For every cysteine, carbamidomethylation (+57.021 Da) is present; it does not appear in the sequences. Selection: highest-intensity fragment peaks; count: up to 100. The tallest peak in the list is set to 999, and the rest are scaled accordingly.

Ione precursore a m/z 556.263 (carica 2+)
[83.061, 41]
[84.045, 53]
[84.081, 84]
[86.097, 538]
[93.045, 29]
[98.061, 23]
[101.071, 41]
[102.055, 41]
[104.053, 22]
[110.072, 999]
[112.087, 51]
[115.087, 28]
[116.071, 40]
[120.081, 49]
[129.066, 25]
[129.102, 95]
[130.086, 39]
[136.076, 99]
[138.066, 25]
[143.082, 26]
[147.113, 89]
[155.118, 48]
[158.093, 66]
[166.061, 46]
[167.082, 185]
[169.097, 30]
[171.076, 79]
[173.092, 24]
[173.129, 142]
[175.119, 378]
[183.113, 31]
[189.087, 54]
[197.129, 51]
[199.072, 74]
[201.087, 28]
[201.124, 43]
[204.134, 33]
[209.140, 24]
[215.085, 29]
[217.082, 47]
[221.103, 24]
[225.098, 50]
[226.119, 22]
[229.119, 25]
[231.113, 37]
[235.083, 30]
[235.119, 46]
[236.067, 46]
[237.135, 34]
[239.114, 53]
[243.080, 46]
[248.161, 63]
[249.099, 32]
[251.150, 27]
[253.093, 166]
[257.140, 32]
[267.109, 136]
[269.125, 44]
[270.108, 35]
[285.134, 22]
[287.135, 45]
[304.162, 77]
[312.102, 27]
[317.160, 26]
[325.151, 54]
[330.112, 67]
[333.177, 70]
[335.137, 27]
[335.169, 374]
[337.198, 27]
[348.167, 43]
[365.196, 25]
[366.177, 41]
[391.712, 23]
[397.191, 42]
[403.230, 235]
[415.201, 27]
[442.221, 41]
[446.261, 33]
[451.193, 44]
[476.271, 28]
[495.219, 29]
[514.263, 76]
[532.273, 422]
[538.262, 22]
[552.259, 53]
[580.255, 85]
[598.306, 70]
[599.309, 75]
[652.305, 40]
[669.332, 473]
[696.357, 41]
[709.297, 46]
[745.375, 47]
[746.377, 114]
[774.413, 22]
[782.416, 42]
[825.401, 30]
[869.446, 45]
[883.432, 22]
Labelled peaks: 175.119 [y1+]; 304.162 [y2+]; 403.230 [y3+]; 532.273 [y4+]; 669.332 [y5+]; 335.169 [y5++]; 782.416 [y6+]; 391.712 [y6++]; 869.446 [y7+]; 243.080 [b2+]; 330.112 [b3+]; 580.255 [b5+]; 709.297 [b6+]; 158.093 [y1-NH3+]; 287.135 [y2-NH3+]; 514.263 [y4-H2O+]; 652.305 [y5-NH3+]; 312.102 [b3-H2O+]; 84.045 [a1+]; 215.085 [a2+]; 552.259 [a5+]; 173.129 [int. SI-CO]; 183.113 [int. SI-H2O]; 201.124 [int. SI]; 229.119 [int. EV]; 239.114 [int. HE-CO]; 249.099 [int. HE-H2O]; 251.150 [int. IH]; 267.109 [int. HE]; 348.167 [int. HEV-H2O]; 366.177 [int. HEV]; 495.219 [int. HEVE]; 86.097 [imm(L/I)]; 101.071 [imm(Q)]; 102.055 [imm(E)]; 104.053 [imm(M)]; 110.072 [imm(H)]; 112.087 [imm(R-NH3)]
Putative peptide: (pyro)-QMSIHEVER
How sure: 99%
Next best: none
Theoretical neutral mass: 1110.5128 Da
Intensity explained: 63%

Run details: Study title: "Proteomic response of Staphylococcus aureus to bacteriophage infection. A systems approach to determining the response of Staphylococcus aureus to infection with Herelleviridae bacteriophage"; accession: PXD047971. Derived from Staphylococcus aureus. Proteolytic enzyme: trypsin. The mass spectrometer was Q Exactive HF.